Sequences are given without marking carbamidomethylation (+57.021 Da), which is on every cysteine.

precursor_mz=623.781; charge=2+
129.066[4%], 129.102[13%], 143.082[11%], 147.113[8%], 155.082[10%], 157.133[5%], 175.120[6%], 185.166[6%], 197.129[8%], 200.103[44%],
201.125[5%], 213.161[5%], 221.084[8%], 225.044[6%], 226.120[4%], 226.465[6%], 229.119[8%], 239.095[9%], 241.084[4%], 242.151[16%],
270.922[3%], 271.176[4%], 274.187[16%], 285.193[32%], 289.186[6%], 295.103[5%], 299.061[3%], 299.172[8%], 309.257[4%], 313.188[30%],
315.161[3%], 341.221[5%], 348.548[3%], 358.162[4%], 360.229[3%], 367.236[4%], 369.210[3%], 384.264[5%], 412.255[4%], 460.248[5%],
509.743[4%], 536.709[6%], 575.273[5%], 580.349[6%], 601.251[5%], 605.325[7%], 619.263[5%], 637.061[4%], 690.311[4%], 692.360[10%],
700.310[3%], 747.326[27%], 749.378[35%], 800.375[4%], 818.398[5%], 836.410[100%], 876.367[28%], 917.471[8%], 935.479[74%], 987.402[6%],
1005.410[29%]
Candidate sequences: {"AAVEEGDDADVR": 0.99}
Mods: none
Cleavages seen: 9 of 11
Ion assignments: {"y1": 175.12, "y2": 274.19, "y4": 460.25, "y5": 575.27, "y6": 690.31, "y7": 747.33, "y8": 876.37, "y9": 1005.41, "b2": 143.08, "b3": 242.15, "y9-H2O": 987.40, "internal VEE": 358.16}

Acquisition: The protein sample was treated with trypsin for digestion. How were the spectra acquired? On orbitrap, using HCD.